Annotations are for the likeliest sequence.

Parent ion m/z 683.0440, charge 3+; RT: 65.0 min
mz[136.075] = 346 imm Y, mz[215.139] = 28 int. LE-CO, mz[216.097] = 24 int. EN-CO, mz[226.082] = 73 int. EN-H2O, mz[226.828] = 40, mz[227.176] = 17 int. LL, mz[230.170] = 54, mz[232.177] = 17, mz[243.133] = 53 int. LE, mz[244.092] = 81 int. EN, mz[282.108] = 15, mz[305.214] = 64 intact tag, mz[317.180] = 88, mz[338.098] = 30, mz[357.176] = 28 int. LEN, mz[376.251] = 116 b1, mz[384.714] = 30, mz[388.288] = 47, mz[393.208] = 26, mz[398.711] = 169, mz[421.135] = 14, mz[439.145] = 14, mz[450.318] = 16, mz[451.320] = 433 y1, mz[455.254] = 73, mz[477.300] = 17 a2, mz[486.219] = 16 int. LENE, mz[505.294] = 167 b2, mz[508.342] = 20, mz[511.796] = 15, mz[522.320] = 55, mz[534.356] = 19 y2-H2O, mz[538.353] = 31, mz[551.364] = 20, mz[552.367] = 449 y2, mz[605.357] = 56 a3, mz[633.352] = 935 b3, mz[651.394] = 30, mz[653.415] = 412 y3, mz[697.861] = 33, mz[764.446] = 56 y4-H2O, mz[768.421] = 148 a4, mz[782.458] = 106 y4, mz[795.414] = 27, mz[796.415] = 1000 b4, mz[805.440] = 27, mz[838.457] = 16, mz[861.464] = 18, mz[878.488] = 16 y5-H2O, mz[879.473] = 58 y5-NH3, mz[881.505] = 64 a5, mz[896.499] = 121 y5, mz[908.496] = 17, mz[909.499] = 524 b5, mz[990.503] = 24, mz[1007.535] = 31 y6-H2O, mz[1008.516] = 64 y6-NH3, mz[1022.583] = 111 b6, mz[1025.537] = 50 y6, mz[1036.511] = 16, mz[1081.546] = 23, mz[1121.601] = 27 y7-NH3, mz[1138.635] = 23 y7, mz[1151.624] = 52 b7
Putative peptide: [+304.2071]-AEQYLLENETTK[+304.2071] - 0.99
Formula: C78[13C]14H149N17[15N]4O30
Calculated monoisotopic mass: 2046.1130 Da
Precursor mass error: -1.4 ppm
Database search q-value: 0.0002
Observed mass: 2046.110 Da
Residues whose order the peaks leave open: none

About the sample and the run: Proteins were proteolysed with trypsin. Acquired on Orbitrap Fusion Lumos.